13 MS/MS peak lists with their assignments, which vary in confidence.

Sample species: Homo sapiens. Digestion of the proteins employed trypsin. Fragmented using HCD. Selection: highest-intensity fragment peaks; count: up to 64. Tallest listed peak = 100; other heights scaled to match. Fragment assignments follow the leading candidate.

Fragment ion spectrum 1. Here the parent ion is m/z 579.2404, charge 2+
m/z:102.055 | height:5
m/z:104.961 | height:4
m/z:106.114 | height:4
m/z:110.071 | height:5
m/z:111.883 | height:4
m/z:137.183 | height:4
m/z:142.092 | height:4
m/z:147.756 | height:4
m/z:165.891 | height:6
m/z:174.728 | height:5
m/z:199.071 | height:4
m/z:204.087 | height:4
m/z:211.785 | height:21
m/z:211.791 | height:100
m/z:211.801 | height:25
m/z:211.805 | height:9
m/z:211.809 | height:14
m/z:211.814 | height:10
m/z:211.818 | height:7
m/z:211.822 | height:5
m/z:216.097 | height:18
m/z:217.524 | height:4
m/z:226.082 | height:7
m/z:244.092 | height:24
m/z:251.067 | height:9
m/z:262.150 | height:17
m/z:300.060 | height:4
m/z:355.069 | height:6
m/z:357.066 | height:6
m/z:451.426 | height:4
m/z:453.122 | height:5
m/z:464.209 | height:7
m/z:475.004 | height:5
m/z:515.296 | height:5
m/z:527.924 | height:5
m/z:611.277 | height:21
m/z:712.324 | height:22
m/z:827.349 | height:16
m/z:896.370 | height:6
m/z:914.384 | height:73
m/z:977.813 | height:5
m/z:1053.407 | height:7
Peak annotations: y2 +SR = 262.15, y4 +SD = 464.21, y5 +F = 611.28, y6 +T = 712.32, y7 +D = 827.35, y8 +S = 914.38, b2 +NE = 244.09, y8-H2O = 896.37, b2-H2O = 226.08, a2 = 216.10, immonium E = 102.06
Putative peptide: NESDTFSDSR - 0.99
From protein: E3 ubiquitin-protein ligase Topors (TOPORS, Q9NS56)
Observed mass: 1156.466 Da

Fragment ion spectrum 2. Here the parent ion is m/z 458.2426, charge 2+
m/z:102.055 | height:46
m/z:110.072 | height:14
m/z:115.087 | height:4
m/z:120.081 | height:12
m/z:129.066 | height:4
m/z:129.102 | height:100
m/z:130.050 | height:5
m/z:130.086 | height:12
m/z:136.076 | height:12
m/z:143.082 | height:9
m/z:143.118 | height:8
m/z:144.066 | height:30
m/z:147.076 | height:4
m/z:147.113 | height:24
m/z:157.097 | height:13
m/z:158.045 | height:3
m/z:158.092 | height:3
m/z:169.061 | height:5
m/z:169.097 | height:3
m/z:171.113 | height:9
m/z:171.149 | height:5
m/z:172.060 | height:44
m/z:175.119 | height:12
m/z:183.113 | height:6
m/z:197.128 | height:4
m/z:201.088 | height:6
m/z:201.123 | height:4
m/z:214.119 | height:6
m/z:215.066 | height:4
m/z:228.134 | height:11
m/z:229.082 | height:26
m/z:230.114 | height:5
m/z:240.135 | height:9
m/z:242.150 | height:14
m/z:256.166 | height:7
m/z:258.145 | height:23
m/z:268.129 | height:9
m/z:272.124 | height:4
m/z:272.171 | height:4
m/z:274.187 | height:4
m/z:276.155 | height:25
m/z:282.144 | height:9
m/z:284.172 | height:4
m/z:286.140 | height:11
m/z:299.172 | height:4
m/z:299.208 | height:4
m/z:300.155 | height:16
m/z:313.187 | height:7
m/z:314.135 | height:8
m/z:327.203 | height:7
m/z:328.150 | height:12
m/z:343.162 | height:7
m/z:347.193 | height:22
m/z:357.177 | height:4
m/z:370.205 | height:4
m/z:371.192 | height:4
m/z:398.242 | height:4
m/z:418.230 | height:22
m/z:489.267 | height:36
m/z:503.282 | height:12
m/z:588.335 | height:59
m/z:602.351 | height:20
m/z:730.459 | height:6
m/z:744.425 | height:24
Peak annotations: y1 +K = 147.11, y2 +E = 276.16, y3 +A = 347.19, y4 +A = 418.23, y5 +A = 489.27, y6 +V = 588.34, y8 +GV = 744.43, b1 +(+42.01)-E = 172.06, b2 +G = 229.08, b3 +V = 328.15, y1-H2O = 129.10, y1-NH3 = 130.09, y2-H2O = 258.15, a1 = 144.07, a2 = 201.09, a3 = 300.16, internal AA-CO = 115.09, internal AA = 143.08, internal VA-CO = 143.12, internal GV = 157.10, internal VA = 171.11, internal AAA = 214.12, internal VAA = 242.15, internal GVV = 256.17, internal AAE = 272.12, internal VAAA = 313.19, internal GVVA = 327.20, internal AAAE = 343.16, immonium E = 102.06
Putative peptide: (+42.01)-EGVVAAAEK - 0.99
Observed mass: 914.471 Da

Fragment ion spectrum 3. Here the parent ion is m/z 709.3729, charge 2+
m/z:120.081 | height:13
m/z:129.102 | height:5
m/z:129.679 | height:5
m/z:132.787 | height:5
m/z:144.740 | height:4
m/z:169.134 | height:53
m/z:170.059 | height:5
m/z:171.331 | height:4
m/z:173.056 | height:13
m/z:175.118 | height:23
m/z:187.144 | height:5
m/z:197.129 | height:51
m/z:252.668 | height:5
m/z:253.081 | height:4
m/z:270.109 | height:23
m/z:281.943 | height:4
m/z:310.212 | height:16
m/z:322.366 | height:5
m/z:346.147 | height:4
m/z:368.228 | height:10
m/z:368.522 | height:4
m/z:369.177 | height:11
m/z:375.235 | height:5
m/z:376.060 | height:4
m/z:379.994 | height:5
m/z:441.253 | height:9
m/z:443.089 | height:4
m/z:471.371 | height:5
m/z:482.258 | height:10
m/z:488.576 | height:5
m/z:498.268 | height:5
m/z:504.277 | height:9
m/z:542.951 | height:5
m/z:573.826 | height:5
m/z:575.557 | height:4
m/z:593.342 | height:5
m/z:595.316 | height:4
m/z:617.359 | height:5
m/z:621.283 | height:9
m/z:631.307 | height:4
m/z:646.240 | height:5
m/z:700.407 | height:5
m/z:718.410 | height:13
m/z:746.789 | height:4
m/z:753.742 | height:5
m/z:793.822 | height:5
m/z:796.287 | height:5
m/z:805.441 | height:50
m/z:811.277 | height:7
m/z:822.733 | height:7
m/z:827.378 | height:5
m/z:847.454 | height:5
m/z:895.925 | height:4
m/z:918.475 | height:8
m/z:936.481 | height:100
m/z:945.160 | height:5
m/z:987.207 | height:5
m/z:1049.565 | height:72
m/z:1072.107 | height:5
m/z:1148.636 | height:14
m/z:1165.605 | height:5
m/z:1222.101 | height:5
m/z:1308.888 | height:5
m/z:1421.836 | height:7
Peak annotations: y1 +R = 175.12, y3 +TV = 375.24, y4 +E = 504.28, y5 +L = 617.36, y6 +T = 718.41, y7 +S = 805.44, y8 +M = 936.48, y9 +I = 1049.57, y10 +V = 1148.64, b1 +(+43.01)-E = 173.06, b2 +P = 270.11, b3 +V = 369.18, b4 +I = 482.26, y8-H2O = 918.48, internal PV-CO = 169.13, internal PV = 197.13, internal PVI = 310.21, internal PVIM = 441.25
Putative peptide: (+43.01)-EPVIMSTLETVR - 0.99
From protein: Dystrophin (DMD, P11532)
Observed mass: 1416.731 Da

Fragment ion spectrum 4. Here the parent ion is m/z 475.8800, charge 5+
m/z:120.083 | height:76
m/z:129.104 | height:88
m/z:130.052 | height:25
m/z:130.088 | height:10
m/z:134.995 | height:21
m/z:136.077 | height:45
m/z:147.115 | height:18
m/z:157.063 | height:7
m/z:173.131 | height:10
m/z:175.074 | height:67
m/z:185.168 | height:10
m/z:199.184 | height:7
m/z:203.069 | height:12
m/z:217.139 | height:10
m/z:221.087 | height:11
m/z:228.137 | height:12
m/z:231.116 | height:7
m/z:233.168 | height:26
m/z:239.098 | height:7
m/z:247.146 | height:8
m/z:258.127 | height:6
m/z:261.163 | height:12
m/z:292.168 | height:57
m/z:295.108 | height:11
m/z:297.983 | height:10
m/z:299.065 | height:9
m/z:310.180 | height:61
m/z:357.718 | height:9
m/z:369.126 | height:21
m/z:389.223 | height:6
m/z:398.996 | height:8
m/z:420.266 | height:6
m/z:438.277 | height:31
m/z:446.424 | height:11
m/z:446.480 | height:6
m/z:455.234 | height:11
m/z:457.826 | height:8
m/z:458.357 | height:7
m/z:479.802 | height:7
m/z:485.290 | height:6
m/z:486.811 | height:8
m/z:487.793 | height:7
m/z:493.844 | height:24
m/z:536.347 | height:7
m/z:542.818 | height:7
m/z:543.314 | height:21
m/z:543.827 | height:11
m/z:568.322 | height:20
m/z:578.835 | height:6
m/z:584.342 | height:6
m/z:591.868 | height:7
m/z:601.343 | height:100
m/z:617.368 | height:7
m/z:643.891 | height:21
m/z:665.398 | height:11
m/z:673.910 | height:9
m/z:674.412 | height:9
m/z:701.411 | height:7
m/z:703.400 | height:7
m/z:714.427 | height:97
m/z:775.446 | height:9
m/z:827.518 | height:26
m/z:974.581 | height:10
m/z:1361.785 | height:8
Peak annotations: y1 +K = 147.12, y2 +Y = 310.18, y3 +K = 438.28, y4 +Y = 601.34, y5 +L = 714.43, y5²⁺ = 357.72, y6 +L = 827.52, y7 +F = 974.58, y7²⁺ = 487.79, b2 +DS = 203.07, b12²⁺ = 701.41, y1-H2O = 129.10, y1-NH3 = 130.09, y2-H2O = 292.17, y3-H2O = 420.27, y8-NH3²⁺ = 543.31, b10-H2O²⁺ = 578.84, a2 = 175.07, internal VQ = 228.14, internal FL-CO = 233.17, internal FL = 261.16, internal QFL = 389.22, internal YKY = 455.23, internal LYKY = 568.32, immonium F = 120.08, immonium Y = 136.08
Putative peptide: DSLTRKTKMLVQFLLYKYK - 0.90
From protein: Melanoma-associated antigen B4 (MAGEB4, O15481)
Observed mass: 2374.364 Da

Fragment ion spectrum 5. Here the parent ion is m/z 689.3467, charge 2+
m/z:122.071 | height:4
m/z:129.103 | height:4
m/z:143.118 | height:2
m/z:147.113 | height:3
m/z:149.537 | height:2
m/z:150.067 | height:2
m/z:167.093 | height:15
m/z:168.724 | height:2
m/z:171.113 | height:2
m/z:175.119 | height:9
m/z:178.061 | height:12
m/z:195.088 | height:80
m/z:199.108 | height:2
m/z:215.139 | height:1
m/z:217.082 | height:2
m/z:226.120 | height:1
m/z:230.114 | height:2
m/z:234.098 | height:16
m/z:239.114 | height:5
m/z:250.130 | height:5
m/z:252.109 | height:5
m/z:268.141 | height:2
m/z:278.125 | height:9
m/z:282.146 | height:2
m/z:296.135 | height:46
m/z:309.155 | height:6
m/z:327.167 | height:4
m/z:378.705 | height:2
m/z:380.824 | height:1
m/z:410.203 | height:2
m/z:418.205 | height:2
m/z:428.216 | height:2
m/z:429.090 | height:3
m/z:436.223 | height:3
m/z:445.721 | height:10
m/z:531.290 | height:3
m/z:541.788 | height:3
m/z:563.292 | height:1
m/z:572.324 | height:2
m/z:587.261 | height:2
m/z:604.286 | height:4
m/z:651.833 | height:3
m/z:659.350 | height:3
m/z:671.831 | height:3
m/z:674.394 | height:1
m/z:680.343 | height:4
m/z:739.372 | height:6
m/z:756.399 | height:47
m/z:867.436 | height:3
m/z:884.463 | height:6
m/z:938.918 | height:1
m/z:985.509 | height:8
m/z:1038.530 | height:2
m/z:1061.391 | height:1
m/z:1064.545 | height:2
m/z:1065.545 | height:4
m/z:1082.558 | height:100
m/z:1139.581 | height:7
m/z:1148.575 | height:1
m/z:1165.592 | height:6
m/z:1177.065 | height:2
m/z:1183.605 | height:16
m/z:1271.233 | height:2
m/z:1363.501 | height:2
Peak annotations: y1 +R = 175.12, y3 +NQ(+0.98) = 418.21, y4 +L = 531.29, y6 +GA = 659.35, y7 +P = 756.40, y7²⁺ = 378.71, y8 +Q = 884.46, y9 +T = 985.51, y10 +P = 1082.56, y10²⁺ = 541.79, y11 +T = 1183.61, b2 +GH = 195.09, b3 +T = 296.14, y7-NH3 = 739.37, y8-NH3 = 867.44, y10-H2O = 1064.55, y10-NH3 = 1065.55, y11-H2O = 1165.59, y12-H2O²⁺ = 651.83, b3-H2O = 278.13, b6-H2O = 604.29, a2 = 167.09, a3 = 268.14, precursor-H2O²⁺ = 680.34, internal TP-CO = 171.11, internal TP = 199.11, internal QP = 226.12, internal TQ = 230.11, internal HT = 239.11, internal PTQ-H2O = 309.16, internal PTQ = 327.17, internal TPTQ = 428.22
Putative peptide: GHTPTQPGALNQ(+0.98)R - 0.90 or GHTPTQPGALN(+0.98)QR - 0.10
The fragments leave the site open.
From protein: Basement membrane-specific heparan sulfate proteoglycan core protein (HSPG2, P98160)
Observed mass: 1376.679 Da

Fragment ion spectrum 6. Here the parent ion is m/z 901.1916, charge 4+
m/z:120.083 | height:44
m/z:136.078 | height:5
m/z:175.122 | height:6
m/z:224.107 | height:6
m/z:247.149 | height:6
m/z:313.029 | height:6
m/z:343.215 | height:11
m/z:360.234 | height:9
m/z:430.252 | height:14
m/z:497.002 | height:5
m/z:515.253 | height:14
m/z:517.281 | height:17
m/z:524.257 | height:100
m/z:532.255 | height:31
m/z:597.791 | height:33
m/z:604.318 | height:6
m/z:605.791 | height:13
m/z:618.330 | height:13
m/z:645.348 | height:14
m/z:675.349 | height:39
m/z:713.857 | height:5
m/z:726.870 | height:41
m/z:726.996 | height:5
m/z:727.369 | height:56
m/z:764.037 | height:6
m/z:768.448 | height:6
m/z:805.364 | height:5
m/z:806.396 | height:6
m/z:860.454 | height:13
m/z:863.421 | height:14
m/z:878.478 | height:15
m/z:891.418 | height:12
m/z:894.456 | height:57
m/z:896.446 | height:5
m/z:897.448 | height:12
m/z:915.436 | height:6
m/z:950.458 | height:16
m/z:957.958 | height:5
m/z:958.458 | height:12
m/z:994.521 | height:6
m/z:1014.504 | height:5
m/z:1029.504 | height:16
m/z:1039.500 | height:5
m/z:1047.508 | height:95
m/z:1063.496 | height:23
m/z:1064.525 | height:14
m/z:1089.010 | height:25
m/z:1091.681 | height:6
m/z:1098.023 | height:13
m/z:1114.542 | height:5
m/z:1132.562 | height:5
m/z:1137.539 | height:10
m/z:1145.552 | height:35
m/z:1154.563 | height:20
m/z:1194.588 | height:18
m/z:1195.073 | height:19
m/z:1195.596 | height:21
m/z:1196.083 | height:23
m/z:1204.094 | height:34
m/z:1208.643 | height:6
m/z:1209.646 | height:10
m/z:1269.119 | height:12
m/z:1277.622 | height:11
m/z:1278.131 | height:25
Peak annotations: y1 +R = 175.12, y3 +PA = 343.22, y4 +S = 430.25, y5 +S = 517.28, y6 +T = 618.33, y7 +G = 675.35, y8 +M = 806.40, y9 +G = 863.42, y10 +S = 950.46, y11 +P = 1047.51, y11²⁺ = 524.26, y12²⁺ +F = 597.79, y11-H2O = 1029.50, y11-H2O²⁺ = 515.25, y22-H2O²⁺ = 1154.56, y23-H2O²⁺ = 1204.09, b18-NH3²⁺ = 1039.50, b21-H2O²⁺ = 1195.60, internal VF = 247.15, internal IVF = 360.23, immonium F = 120.08, immonium Y = 136.08
Putative peptide: (+42.01)-EKTPEPPVPC(+57.02)VPEQTEYATIVFPSGMGTSSPAR - 0.90
From protein: Programmed cell death protein 1 (PDCD1, Q15116)
Observed mass: 3600.737 Da

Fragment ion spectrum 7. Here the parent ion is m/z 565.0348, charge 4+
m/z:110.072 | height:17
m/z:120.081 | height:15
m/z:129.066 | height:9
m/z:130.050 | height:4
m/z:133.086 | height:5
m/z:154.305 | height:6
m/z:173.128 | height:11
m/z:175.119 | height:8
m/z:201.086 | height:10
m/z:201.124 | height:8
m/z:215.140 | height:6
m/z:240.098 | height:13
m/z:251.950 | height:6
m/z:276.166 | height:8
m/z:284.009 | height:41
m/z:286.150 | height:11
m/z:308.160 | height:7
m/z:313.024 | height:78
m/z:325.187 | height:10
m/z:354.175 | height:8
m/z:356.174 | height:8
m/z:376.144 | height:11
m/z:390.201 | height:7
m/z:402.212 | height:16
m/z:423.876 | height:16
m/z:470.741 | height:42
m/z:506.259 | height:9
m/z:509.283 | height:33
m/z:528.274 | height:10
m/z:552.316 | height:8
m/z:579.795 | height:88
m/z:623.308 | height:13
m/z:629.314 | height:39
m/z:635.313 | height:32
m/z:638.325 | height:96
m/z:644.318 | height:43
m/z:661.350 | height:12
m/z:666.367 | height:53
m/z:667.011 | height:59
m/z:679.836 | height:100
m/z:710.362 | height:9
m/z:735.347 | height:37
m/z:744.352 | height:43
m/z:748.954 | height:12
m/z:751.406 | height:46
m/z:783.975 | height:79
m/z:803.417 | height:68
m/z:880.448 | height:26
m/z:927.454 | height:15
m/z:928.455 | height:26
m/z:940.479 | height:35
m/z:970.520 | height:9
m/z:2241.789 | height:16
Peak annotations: y1 +R = 175.12, y2 +T = 276.17, y4 +YL = 552.32, y5 +N = 666.37, y6 +H = 803.42, y6²⁺ = 402.21, y7 +H = 940.48, y7²⁺ = 470.74, y8²⁺ +A = 506.26, y9²⁺ +F = 579.80, y10²⁺ +E = 644.32, y11²⁺ +A = 679.84, y12²⁺ +E = 744.35, y15³⁺ +REL = 629.31, y16³⁺ +L = 667.01, b10²⁺ = 623.31, y10-H2O²⁺ = 635.31, y12-H2O²⁺ = 735.35, b2-H2O = 240.10, b4-H2O = 509.28, b5-H2O = 638.33, b6-H2O = 751.41, b7-H2O = 880.45, internal EA = 201.09, internal LT = 215.14, internal RE = 286.15, internal FAH = 356.17, immonium H = 110.07, immonium F = 120.08
Putative peptide: EQLRELEAEFAHHNYLTR at M+1 - 0.90
Observed mass: 2256.110 Da (M+1 peak)

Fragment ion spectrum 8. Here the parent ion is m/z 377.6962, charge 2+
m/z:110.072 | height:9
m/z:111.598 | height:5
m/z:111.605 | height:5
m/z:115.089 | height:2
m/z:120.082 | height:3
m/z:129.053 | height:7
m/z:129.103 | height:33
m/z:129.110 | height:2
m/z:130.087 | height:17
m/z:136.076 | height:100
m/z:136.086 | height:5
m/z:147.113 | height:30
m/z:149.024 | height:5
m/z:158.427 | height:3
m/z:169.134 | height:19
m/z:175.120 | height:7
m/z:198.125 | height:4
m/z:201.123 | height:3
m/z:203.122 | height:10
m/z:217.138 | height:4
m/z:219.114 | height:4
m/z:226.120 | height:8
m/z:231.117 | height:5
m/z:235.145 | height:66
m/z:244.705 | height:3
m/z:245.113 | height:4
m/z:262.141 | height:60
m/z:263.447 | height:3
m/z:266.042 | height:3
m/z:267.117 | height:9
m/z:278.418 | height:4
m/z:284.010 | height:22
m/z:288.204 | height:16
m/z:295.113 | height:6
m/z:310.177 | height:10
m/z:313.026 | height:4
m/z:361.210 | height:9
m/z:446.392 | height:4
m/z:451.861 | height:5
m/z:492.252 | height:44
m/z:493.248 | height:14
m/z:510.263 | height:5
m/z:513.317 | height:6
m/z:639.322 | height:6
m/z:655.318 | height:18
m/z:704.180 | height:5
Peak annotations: y1 +K = 147.11, y2 +D = 262.14, y3 +V = 361.21, y4 +M = 492.25, y5 +Y = 655.32, b4 = 493.25, y1-H2O = 129.10, y1-NH3 = 130.09, y2-NH3 = 245.11, a2 = 235.15, internal MV-CO = 203.12, internal MV = 231.12, internal YM-CO = 267.12, internal YM = 295.11, immonium Y = 136.08
Putative peptide: VYMVDK - 0.98
From protein: Ephrin-B2 (EFNB2, P52799)
Observed mass: 753.378 Da

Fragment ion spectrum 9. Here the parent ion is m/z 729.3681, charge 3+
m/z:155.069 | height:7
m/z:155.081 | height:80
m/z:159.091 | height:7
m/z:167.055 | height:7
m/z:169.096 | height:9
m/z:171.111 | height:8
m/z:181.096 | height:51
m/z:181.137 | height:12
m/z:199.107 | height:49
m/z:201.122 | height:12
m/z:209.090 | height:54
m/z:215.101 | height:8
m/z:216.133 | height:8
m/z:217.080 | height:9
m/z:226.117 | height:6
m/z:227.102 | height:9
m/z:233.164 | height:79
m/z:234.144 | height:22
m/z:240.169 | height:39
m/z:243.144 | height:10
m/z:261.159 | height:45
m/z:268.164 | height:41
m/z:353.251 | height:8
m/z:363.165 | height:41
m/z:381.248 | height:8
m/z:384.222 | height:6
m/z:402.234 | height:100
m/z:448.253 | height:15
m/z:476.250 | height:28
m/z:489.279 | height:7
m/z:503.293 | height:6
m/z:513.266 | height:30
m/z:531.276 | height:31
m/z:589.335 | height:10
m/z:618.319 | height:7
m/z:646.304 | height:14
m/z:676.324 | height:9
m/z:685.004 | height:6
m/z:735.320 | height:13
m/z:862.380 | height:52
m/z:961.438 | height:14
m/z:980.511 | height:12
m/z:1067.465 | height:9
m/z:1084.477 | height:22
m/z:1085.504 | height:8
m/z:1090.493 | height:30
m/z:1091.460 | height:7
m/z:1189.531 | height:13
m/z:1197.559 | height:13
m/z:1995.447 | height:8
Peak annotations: y2 +SK = 234.14, y4 +PA = 402.23, y5 +E = 531.28, y6 +D = 646.30, y8 +SE = 862.38, y9 +V = 961.44, y10 +E = 1090.49, b2 +EP = 227.10, y2-H2O = 216.13, y4-H2O = 384.22, y5-H2O = 513.27, b2-H2O = 209.09, b4-H2O = 363.17, b5-H2O = 476.25, b6-H2O = 589.34, a2 = 199.11, internal PG = 155.08, internal PA = 169.10, internal GL = 171.11, internal SE = 217.08, internal IF-CO = 233.16, internal NK = 243.14, internal IF = 261.16, internal PGL = 268.16, internal PGLI = 381.25, internal FNKV = 489.28, internal IFNK = 503.29
Putative peptide: EPPGLIFNKVEVSEDEPASK at M+1 - 0.65 or EPPGLIFN(+0.98)KVEVSEDEPASK - 0.25
Either deamidation, or the instrument picked a heavier isotope.
From protein: Surfeit locus protein 6 (SURF6, O75683)
Observed mass: 2185.082 Da (M+1 peak)

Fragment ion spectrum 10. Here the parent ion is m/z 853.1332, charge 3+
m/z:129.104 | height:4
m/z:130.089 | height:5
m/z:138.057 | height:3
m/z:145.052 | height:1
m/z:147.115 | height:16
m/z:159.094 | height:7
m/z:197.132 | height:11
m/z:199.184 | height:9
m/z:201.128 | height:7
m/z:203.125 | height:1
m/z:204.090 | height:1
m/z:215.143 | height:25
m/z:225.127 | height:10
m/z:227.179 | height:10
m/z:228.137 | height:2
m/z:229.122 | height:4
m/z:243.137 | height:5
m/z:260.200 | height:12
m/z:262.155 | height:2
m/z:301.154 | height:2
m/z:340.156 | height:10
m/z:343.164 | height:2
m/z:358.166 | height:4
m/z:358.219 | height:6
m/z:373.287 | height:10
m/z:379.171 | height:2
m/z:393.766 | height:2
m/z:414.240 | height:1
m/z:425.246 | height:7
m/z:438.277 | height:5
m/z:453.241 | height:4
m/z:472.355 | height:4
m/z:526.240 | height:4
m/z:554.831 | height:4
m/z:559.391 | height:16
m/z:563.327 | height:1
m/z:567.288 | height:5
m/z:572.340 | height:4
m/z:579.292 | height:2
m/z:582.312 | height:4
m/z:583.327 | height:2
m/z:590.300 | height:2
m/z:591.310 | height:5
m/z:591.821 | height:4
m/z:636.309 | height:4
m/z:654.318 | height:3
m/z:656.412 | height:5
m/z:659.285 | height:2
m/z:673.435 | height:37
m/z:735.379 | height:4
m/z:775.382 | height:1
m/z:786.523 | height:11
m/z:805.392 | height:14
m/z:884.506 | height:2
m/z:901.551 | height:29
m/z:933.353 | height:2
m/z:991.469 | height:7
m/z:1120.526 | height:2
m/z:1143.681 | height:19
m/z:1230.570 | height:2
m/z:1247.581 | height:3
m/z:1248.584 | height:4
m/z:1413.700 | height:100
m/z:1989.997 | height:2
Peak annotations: y1 +K = 147.12, y2 +L = 260.20, y3 +L = 373.29, y4 +V = 472.36, y5 +S = 559.39, y6 +N = 673.44, y7 +L = 786.52, y7²⁺ = 393.77, y8 +D = 901.55, y10 +EL = 1143.68, y10²⁺ = 572.34, y1-H2O = 129.10, y1-NH3 = 130.09, y6-NH3 = 656.41, internal NSV = 301.15, internal ELD-H2O = 340.16, internal DLN = 343.16, internal ELD = 358.17, internal LNSV = 414.24
Putative peptide: KYFGRSLELYRELDLNSVLLK at M+1 - 0.90
From protein: Ribonuclease T2 (RNASET2, O00584)
Observed mass: 2556.378 Da (M+1 peak)

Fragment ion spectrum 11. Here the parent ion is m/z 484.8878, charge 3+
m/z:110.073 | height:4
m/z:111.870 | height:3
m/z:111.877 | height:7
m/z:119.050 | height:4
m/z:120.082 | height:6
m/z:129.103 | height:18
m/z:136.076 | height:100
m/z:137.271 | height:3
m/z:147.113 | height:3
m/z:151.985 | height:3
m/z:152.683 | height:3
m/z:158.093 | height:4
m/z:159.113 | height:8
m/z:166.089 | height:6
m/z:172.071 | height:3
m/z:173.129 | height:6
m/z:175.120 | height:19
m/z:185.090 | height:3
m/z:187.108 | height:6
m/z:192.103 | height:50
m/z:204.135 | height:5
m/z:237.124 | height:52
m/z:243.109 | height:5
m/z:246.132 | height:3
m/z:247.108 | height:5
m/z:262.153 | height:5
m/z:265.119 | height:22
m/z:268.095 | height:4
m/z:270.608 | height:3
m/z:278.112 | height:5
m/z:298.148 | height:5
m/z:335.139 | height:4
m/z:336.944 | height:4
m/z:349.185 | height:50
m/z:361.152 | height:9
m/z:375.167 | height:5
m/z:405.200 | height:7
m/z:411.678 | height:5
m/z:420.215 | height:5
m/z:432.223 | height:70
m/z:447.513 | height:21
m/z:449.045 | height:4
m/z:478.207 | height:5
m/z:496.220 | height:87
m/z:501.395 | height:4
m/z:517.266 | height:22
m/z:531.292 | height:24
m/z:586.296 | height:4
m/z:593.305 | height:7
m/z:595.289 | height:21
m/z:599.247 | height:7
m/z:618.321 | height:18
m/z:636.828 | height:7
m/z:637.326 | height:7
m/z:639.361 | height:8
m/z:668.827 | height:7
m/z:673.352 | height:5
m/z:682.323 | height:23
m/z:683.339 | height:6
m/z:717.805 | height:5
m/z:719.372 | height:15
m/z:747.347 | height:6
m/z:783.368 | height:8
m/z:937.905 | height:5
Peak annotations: y1 +R = 175.12, y2 +S = 262.15, y3 +S = 349.19, y4 +M(+15.99) = 496.22, y5 +V = 595.29, y5²⁺ = 298.15, y6 +S = 682.32, y7 +T = 783.37, b2 +YT = 265.12, b5 +YNG = 599.25, y1-NH3 = 158.09, y3-H2O²⁺ = 166.09, y4-CH4SO = 432.22, y4-H2O = 478.21, y5-CH4SO = 531.29, y6-CH4SO = 618.32, y7-CH4SO = 719.37, b2-H2O = 247.11, a2 = 237.12, internal SV-CO = 159.11, internal NG = 172.07, internal SV = 187.11, internal NGA = 243.11, internal YN = 278.11, internal YNG = 335.14, immonium Y = 136.08
Putative peptide: YTYNGATSVM(+15.99)SSR - 0.99
From protein: Claudin-10 (CLDN10, P78369)
Observed mass: 1451.642 Da

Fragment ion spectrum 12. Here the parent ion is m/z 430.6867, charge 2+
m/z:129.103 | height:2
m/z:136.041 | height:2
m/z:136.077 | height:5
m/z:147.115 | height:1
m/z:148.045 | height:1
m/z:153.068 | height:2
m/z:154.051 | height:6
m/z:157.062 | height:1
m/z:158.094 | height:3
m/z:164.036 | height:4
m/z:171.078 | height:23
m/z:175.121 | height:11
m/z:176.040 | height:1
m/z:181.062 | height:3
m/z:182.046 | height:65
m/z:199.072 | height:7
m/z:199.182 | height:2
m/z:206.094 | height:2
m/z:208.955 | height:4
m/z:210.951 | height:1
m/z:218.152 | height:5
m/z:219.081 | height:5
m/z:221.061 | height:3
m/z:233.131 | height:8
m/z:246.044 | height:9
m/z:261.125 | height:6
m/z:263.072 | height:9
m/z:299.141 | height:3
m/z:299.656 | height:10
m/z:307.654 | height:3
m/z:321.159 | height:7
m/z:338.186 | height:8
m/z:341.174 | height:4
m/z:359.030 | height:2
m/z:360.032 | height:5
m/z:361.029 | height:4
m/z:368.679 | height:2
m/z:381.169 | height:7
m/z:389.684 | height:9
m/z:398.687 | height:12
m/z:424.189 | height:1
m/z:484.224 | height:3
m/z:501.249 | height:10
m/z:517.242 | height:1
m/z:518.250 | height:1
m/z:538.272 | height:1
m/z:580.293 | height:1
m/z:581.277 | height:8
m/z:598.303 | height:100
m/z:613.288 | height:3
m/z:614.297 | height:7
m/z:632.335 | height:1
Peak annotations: y1 +R = 175.12, y2 +Y = 338.19, y3 +Y = 501.25, y4 +P = 598.30, y4²⁺ = 299.66, b2 +DM(+15.99) = 263.07, y1-NH3 = 158.09, y2-NH3 = 321.16, y3-NH3 = 484.22, y4-H2O = 580.29, y4-NH3 = 581.28, b2-CH4SO = 199.07, precursor-CH4SO²⁺ = 398.69, internal PY-CO = 233.13, internal PY = 261.13, internal PYY = 424.19, immonium Y = 136.08
Putative peptide: DM(+15.99)PYYR - 0.98
From protein: Alpha-2,8-sialyltransferase 8E (ST8SIA5, O15466)
Observed mass: 859.359 Da

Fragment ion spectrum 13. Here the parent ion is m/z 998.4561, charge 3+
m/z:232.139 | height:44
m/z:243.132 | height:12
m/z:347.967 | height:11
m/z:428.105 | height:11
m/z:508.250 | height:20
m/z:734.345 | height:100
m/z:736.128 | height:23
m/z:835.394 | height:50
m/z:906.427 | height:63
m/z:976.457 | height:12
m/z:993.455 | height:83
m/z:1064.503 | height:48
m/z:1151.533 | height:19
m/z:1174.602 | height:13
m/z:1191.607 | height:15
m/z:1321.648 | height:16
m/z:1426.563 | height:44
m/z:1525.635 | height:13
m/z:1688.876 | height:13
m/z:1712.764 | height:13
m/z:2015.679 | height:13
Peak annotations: y2 +GR = 232.14, y4 +FE = 508.25, y6 +PE = 734.35, y7 +T = 835.39, y8 +A = 906.43, y9 +S = 993.46, y10 +A = 1064.50, y11 +S = 1151.53, y13 +DC(+57.02) = 1426.56, y14 +V = 1525.64, b2 +LE = 243.13
Putative peptide: LEKPNEGYLEFFVDC(+57.02)SASATPEFEGR at M+1 - 0.60 or LEKPN(+0.98)EGYLEFFVDC(+57.02)SASATPEFEGR - 0.30
Either deamidation, or the instrument picked a heavier isotope.
From protein: Exosome complex component RRP42 (EXOSC7, Q15024)
Observed mass: 2992.346 Da (M+1 peak)